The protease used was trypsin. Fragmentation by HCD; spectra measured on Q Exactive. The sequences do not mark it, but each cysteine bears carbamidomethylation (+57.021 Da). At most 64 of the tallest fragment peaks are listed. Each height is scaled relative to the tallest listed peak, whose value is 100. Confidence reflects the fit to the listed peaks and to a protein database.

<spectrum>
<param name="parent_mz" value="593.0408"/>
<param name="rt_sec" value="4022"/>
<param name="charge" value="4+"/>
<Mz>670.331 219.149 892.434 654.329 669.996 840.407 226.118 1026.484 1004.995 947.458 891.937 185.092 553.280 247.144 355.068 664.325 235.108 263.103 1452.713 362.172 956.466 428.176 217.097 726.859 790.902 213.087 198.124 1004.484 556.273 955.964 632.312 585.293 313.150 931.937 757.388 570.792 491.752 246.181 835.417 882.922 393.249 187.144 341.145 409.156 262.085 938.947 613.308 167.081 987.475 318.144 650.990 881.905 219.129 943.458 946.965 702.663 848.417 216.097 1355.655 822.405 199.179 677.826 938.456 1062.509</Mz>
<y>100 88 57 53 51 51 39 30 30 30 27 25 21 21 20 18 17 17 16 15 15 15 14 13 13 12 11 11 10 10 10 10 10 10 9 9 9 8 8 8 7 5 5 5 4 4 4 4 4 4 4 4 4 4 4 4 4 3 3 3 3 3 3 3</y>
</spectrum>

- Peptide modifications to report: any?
  Yes: a diglycine remnant of ubiquitin on K11.

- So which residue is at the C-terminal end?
  K (lysine).

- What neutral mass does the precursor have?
  That works out to 2368.134 Da: (m/z − 1.00728) × 4.

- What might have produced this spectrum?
  VFDPQSDKPSK[GG]WWTCFVK (prob. 0.99)

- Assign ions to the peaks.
  246.18 [y2 +VK]; 393.25 [y3 +F]; 553.28 [y4 +C]; 654.33 [y5 +T]; 840.41 [y6 +W]; 1026.48 [y7 +W]; 1355.66 [y9 +SK[GG]]; 1452.71 [y10 +P]; 726.86 [y10++]; 790.90 [y11++ +K]; 848.42 [y12++ +D]; 891.94 [y13++ +S]; 955.96 [y14++ +Q]; 1004.48 [y15++ +P]; 670.00 [y15+++]; 247.14 [b2 +VF]; 362.17 [b3 +D]; 882.92 [y13-H2O++]; 946.97 [y14-H2O++]; 947.46 [y14-NH3++]; 219.15 [a2]; 167.08 [internal-PS-H2O]; 185.09 [internal-PS]; 198.12 [internal-PQ-CO]; 213.09 [internal-DP]; 216.10 [internal-QS]; 226.12 [internal-PQ]; 235.11 [internal-FD-CO]; 262.09 [internal-TC]; 263.10 [internal-FD]; 313.15 [internal-PQS]; 341.15 [internal-DPQ]; 409.16 [internal-TCF]; 428.18 [internal-DPQS]; 556.27 [internal-PQSDK]; 613.31 [internal-PSK[GG]W]; 670.33 [y15+++ isotope]; 892.43 [y13++ isotope]; 956.47 [y14++ isotope]

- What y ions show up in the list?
  y2, y3, y4, y5, y6, y7, y9, y10, y11, y12, y13, y14 and y15.

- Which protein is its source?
  Actin-related protein 2/3 complex subunit 3 (Arpc3, Q9JM76), residues 148 to 165.

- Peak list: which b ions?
  b2 and b3.

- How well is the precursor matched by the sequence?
  A theoretical m/z of 593.0400 puts the error at +1.3 ppm.